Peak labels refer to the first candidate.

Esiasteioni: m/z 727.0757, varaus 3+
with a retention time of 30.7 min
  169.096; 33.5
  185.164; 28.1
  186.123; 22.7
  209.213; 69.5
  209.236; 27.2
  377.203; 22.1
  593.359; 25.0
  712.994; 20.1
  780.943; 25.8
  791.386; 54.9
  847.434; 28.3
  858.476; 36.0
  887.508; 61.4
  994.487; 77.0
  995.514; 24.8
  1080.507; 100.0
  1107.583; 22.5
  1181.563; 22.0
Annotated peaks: 377.203 is y3 +TEK, 847.434 is y7, 994.487 is y8 +F, 1107.583 is y9 +L, 858.476 is y14^2+, 887.508 is b8, 593.359 is b10^2+ +K[+57.0215]L, 780.943 is b13^2+ +FEV, 185.164 is a2
Proposed sequence: VLNHPNIVK[+57.0215]LFEVIETEK, probability 0.40; else something unlisted, probability 0.60
Measured neutral mass: 2178.205 Da

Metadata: Sample: Homo sapiens. Conditions of this sample: strain: 293A; material: immunopurified MARK2 gel band from transfected cells; genotype: MARK2-K82R (kinase inactive) overexpression. The enzyme used for digestion was trypsin. MS instrument: Q Exactive HF | fragmentation: HCD.